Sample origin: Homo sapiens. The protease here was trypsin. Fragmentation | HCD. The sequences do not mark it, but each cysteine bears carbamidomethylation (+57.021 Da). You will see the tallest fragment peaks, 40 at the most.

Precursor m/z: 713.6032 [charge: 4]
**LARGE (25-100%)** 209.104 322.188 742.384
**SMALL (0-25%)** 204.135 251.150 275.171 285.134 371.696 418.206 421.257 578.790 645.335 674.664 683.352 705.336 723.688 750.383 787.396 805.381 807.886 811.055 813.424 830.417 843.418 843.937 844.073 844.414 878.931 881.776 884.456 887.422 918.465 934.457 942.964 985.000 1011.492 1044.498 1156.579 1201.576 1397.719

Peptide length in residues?
It has 25 residues.

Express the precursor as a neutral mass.
Take the m/z, subtract 1.00728, multiply what remains by 4, and you get 2850.384 Da.

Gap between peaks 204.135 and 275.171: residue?
Measured gap 71.036 versus residue mass 71.037: a match to alanine (A).

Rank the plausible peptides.
AHIVFDFHQAADGIQEQQRQEQAGK
How sure: very high, 99%

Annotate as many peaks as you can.
204.135,y2
209.104,b2
251.150,internal-HI
275.171,y3
285.134,internal-FH
322.188,b3
421.257,b4
674.664,y18³⁺
683.352,b6
705.336,b13²⁺
723.688,y19³⁺
750.383,y13²⁺
811.055,y21³⁺
830.417,b7
843.418,y15²⁺
844.073,y22³⁺
844.414,y22³⁺ iso1
878.931,y16²⁺
881.776,y23³⁺
934.457,y17-NH3²⁺
942.964,y17²⁺
1011.492,y18²⁺
Apparently also in the isolation window: AVVSQAWREEVAAPGAVGGER (3+), giving y4 418.206, y7 645.335, b7 742.384, y9 813.424, y10 884.456, b10 1156.579, b13 1397.719